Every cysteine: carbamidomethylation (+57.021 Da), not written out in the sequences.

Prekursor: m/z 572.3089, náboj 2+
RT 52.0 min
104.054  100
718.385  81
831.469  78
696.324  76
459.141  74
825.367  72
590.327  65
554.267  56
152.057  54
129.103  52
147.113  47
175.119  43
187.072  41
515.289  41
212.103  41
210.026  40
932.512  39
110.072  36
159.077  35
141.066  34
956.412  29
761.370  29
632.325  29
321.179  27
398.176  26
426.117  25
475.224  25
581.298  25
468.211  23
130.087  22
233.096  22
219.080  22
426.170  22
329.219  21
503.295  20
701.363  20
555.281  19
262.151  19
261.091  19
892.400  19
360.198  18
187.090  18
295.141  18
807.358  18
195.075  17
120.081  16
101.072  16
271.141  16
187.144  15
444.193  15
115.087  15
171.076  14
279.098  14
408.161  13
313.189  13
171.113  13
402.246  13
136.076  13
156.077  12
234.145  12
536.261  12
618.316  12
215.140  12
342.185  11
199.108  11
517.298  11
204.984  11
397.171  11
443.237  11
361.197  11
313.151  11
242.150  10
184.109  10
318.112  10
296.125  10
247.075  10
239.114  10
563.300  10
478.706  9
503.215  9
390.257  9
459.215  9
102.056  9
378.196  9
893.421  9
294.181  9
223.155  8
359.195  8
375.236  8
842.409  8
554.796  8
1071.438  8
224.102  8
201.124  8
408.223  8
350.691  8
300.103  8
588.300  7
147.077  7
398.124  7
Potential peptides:
- NPTLQSQLSR | firm, 99%
PTMs: none | Chemical formula: C47H82N16O17 | Share of listed intensity explained: 25% | Residues whose order the peaks leave open: none
Ions assigned: 175.119 = y1, 262.151 = y2, 375.236 = y3, 503.295 = y4, 590.327 = y5, 718.385 = y6, 831.469 = y7, 932.512 = y8, 515.289 = y9²⁺, 212.103 = b2, 313.151 = b3, 701.363 = y6-NH3, 350.691 = y6-H2O²⁺, 195.075 = b2-NH3, 295.141 = b3-H2O, 296.125 = b3-NH3, 408.223 = b4-H2O, 184.109 = a2, 563.300 = precursor-H2O²⁺, 101.072 = imm Q
Probable second peptide in the scan: ADMEDLM[Oxidation]SSK (2+), giving 147.113 = y1, 187.072 = b2, 234.145 = y2, 318.112 = b3, 321.179 = y3, 468.211 = y4, 581.298 = y5, 696.324 = y6, 825.367 = y7, 956.412 = y8, 1071.438 = y9

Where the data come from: The sample originates from Homo sapiens. Experimental condition: run type: pooled QC; method: Q Exactive HF-X, label-free data-dependent acquisition, unfractionated. Proteins were cut into peptides with trypsin. Fragmentation used: HCD.